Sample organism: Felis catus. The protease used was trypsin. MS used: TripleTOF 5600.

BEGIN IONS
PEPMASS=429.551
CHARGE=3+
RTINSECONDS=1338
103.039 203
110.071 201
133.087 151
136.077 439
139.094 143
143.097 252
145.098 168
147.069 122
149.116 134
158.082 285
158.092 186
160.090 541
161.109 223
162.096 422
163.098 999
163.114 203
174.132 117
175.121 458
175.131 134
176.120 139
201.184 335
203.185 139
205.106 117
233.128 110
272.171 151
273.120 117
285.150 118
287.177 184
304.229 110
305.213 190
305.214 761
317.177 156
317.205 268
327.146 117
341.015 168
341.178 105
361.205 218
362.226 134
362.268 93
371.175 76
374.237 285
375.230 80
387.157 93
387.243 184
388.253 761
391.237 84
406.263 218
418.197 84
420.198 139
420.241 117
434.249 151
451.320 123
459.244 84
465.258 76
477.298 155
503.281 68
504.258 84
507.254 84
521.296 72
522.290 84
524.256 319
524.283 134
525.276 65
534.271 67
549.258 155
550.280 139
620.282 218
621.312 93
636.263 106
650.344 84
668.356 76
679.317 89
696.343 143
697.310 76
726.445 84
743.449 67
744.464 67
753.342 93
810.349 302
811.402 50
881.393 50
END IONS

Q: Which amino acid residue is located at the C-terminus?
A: That is arginine (R).

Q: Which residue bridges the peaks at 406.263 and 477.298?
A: Peak-to-peak difference 71.035; matches alanine (A), residue mass 71.037.

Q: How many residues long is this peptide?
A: Length: 9 residues.

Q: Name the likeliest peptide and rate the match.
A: [iTRAQ8plex]-TAGGGDYWR (confident, 99%)

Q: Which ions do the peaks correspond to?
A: 175.121 is y1 +R, 361.205 is y2 +W, 524.256 is y3 +Y, 753.342 is y6 +GGD, 810.349 is y7 +G, 881.393 is y8 +A, 406.263 is b1 +[iTRAQ8plex]-T, 477.298 is b2 +A, 158.092 is y1-NH3, 136.077 is immonium Y, 305.214 is intact tag

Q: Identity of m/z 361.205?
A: What appears at m/z 361.205 is y2, namely the last 2 residues (WR), charge 1+.

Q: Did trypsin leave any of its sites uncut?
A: No site was missed.